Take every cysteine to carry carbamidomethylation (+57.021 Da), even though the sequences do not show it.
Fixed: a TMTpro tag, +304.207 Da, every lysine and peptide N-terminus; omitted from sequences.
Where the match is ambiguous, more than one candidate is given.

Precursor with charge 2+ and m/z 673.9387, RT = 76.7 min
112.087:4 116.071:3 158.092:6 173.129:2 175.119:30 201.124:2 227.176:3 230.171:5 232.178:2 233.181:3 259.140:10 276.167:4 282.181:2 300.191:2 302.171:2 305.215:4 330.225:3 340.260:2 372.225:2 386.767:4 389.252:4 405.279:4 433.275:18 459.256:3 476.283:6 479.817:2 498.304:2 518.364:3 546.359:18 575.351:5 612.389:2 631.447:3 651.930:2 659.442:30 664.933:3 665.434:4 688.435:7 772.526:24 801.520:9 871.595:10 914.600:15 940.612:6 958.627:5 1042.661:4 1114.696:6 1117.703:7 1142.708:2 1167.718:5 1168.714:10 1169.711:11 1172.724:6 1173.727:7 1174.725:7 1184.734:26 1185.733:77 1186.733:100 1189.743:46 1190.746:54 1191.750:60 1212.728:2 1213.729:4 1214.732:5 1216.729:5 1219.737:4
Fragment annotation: 175.119 [y1], 276.167 [y2], 389.252 [y3], 476.283 [y4], 575.351 [y5], 688.435 [y6], 801.520 [y7], 914.600 [y8], 433.275 [b1], 546.359 [b2], 659.442 [b3], 772.526 [b4], 871.595 [b5], 958.627 [b6], 158.092 [y1-NH3], 259.140 [y2-NH3], 372.225 [y3-NH3], 459.256 [y4-NH3], 940.612 [b6-H2O], 405.279 [a1], 518.364 [a2], 631.447 [a3], 664.933 [prec-H2O²⁺], 282.181 [LVS-H2O internal], 300.191 [LVS internal], 302.171 [SLT internal], 340.260 [LLL internal], 112.087 [immonium R-NH3], 305.215 [tag ion], 665.434 [prec-H2O²⁺ 13C]
Call: QLLLVSLTR [0.99]
Mods: only the fixed ones
Formula: C55[13C]7H112N14[15N]2O16
Calculated monoisotopic mass: 1345.8618 Da
Error: +0.8 ppm
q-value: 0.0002
Protein match: Unhealthy ribosome biogenesis protein 2 homolog (URB2, Q14146)
Protein's organism: Homo sapiens
Measured neutral mass: 1345.863 Da

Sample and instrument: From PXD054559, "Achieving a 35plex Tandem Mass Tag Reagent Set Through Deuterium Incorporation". The specimen is from Homo sapiens. Recorded for this sample: material: cells. The proteins had been digested by trypsin. The fragments were produced by HCD.